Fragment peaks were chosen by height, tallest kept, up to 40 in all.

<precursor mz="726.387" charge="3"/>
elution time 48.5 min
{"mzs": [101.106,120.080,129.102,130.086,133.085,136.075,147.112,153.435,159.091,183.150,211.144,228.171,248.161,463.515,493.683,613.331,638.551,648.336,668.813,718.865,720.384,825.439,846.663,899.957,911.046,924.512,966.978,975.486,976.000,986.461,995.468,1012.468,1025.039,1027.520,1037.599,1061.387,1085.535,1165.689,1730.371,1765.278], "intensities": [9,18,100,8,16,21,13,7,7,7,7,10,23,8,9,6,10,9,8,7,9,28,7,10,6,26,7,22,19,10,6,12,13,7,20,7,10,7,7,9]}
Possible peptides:
1) KVTEEDFYKLVSEFTITK [confident, 99%]
Mods: none; Chemical formula: C101H157N21O32; Monoisotopic mass: 2176.1304 Da; Cleavages seen: 9 of 17; Protein's organism: Homo sapiens
What each peak is:
a1: 101.106
F immonium: 120.080
y1-H2O: 129.102
y1-NH3: 130.086
Y immonium: 136.075
y1: 147.112
b2-NH3: 211.144
b2: 228.171
y2: 248.161
b12++: 720.384
y7: 825.439
b15-H2O++: 899.957
y8: 924.512
y16-NH3++: 966.978
y16++: 975.486
b8: 1012.468
y17++: 1025.039
y9: 1037.599
y10: 1165.689

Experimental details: Biological source: Homo sapiens. Peptides were produced with trypsin as the protease. Frag. method: HCD.